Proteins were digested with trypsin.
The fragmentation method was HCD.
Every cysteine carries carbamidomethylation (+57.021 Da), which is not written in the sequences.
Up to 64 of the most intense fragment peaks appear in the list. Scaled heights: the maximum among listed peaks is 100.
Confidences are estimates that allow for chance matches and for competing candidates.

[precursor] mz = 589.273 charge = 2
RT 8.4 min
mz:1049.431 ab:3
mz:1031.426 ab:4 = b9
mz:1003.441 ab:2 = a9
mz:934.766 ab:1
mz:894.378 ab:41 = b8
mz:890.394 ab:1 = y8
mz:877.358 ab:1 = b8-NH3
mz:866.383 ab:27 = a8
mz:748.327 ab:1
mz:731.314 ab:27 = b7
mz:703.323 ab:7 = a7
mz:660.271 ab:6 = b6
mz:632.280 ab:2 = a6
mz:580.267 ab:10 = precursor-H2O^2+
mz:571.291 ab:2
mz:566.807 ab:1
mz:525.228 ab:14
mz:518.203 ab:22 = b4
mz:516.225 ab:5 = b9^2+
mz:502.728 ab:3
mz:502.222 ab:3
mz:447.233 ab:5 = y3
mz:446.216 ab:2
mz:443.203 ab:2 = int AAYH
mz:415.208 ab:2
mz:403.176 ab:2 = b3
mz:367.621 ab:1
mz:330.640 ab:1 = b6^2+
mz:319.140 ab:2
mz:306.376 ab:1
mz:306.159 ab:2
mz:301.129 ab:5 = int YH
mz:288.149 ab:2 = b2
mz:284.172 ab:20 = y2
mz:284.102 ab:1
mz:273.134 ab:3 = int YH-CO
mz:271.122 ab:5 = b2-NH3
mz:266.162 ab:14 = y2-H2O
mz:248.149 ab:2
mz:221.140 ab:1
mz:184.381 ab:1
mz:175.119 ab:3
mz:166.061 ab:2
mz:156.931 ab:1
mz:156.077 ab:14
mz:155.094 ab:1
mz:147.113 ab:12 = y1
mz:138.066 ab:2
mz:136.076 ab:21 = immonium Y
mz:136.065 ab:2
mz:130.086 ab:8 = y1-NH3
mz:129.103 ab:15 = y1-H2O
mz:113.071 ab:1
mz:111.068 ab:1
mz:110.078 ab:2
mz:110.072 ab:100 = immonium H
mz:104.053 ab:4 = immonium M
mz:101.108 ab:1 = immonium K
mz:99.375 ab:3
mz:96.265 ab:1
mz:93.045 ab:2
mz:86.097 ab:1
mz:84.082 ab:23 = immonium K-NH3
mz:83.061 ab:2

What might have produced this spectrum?
MRDDAAAYHK
Posterior probability: 99%

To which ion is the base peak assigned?
The peak at m/z 110.072 is assigned to immonium H, which represents the immonium ion of histidine.